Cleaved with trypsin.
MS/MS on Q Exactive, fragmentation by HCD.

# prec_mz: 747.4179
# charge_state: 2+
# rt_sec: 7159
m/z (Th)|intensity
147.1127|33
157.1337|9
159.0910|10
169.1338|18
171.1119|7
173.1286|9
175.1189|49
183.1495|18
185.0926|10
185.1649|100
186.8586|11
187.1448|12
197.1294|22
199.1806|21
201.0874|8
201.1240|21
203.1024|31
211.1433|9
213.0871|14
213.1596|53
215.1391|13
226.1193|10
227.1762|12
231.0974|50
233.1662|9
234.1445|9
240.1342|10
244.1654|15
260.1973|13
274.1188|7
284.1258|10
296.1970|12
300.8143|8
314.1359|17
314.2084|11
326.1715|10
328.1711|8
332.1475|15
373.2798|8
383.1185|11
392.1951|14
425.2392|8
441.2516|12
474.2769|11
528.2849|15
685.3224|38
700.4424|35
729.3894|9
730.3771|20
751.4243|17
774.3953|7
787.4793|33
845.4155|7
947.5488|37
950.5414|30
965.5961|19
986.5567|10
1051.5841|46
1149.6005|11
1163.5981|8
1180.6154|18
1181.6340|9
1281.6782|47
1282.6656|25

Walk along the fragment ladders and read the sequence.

The precursor, m/z 747.4179 with charge state 2+, has neutral mass 1492.821 Da.

y-ion ladder, read starting at the C-terminus, from H2O plus a proton (19.018):
y1 147.1127: +128.0949 = K
y2 260.1973: +113.0846 = L/I
y3 373.2798: +113.0825 = L/I
y? 700.4424: +327.1626 = residues not identified by this step
y? 787.4793: +87.0369 = S
y? 950.5414: +163.0621 = Y
y? 1051.5841: +101.0427 = T
y? 1180.6154: +129.0313 = E
y? 1281.6782: +101.0628 = T
Final y -> MH+: 212.15 = possibly L/I + V

Take a proton (1.007) as the start and read the b series from the N-terminus:
b2 213.1596: +212.1523 = possibly L/I + V
b3 314.2084: +101.0488 = T

Partial sequence: [212.1523 Da]TETYS[327.1626 Da]LLK. I and L are not distinguished.

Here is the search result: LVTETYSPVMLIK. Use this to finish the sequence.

- LV: calculated 212.152, observed 212.1523
- PVM: calculated 327.162, observed 327.1626
Peptide mass: 1492.821 Da (calculated).

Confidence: 99%
Annotated peaks: 147.11 (y(1)), 185.16 (a(2)), 213.16 (b(2)), 260.20 (y(2)), 296.20 (b(3)-H2O), 314.14 (internal TET-H2O), 314.21 (b(3)), 328.17 (internal PVM), 332.15 (internal TET), 373.28 (y(3)), 425.24 (b(4)-H2O), 441.25 (internal PVML), 700.44 (y(6)), 787.48 (y(7)), 950.54 (y(8)), 1051.58 (y(9)), 1163.60 (y(10)-NH3), 1180.62 (y(10)), 1281.68 (y(11))